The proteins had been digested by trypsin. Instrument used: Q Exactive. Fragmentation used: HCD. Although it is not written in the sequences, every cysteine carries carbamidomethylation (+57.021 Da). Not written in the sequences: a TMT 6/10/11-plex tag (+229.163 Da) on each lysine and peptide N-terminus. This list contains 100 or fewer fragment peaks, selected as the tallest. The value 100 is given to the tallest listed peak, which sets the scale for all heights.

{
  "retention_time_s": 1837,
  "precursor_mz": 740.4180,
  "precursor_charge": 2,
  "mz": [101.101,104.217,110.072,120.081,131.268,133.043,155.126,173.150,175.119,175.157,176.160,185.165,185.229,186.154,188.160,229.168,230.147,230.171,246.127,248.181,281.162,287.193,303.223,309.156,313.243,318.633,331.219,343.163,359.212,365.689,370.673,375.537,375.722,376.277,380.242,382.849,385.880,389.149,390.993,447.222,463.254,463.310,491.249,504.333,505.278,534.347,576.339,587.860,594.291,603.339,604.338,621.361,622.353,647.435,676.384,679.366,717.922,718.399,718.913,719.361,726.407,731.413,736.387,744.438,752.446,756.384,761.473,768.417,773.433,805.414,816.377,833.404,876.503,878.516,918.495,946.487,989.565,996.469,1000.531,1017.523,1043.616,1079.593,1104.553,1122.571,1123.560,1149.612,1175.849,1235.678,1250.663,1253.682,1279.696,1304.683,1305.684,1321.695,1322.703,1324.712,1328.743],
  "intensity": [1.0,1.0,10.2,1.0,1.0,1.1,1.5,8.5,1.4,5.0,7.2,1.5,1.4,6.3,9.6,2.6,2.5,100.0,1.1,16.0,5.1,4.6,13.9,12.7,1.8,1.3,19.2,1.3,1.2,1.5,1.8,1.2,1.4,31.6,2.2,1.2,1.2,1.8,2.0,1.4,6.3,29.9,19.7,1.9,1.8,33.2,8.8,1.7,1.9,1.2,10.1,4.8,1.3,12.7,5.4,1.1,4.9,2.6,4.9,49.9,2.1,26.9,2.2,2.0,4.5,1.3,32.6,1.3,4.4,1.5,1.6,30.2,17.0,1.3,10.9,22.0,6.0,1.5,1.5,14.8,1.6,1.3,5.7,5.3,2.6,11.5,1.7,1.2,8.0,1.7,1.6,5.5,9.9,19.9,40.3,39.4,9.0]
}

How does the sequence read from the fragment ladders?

Taking the precursor at m/z 740.4180 with its charge of 2+, we get a neutral mass of 1478.821 Da.

y series, read from the C-terminus, starting from water plus a proton (19.018):
y1 376.277: +357.259 = K(+229.16)
y2 463.310: +87.033 = S
y3 534.347: +71.037 = A
y4 647.435: +113.088 = L/I
y5 761.473: +114.038 = N
y6 876.503: +115.030 = D
y8 1149.612: +273.109 = a gap, perhaps C(+57.02) + L/I, or S + W
From the end of the y ladder to the whole peptide (MH+): 330.22 = T with the terminal +229.16

Beginning at a proton (1.007), read the b ions from the N-terminus:
b1 331.219: +330.212 = T with the terminal +229.16
b2 491.249: +160.030 = C(+57.02)
b3 604.338: +113.089 = L/I
b4 719.361: +115.023 = D
b5 833.404: +114.043 = N
b6 946.487: +113.083 = L/I
b7 1017.523: +71.036 = A
b8 1104.553: +87.030 = S
From the last b ion to the whole peptide (MH+, less water): 357.27 = K(+229.16)

Match = TCLDNLASK, mass (calc.) = 1478.817 Da. The masses do not tell L from I, so that choice is not read from the ladders.

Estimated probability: 0.99
Assignments:
y1: 376.277
y2: 463.310
y3: 534.347
y4: 647.435
y5: 761.473
y6: 876.503
y8: 1149.612
b1: 331.219
b2: 491.249
b3: 604.338
b4: 719.361
b5: 833.404
b6: 946.487
b7: 1017.523
b8: 1104.553
y5-NH3: 744.438
b5-NH3: 816.377
a1: 303.223
a2: 463.254
a3: 576.339
a5: 805.414
a6: 918.495
prec-H2O++: 731.413
internal LDN: 343.163
internal CLD: 389.149
imm. C(cam): 133.043
tag ion: 230.171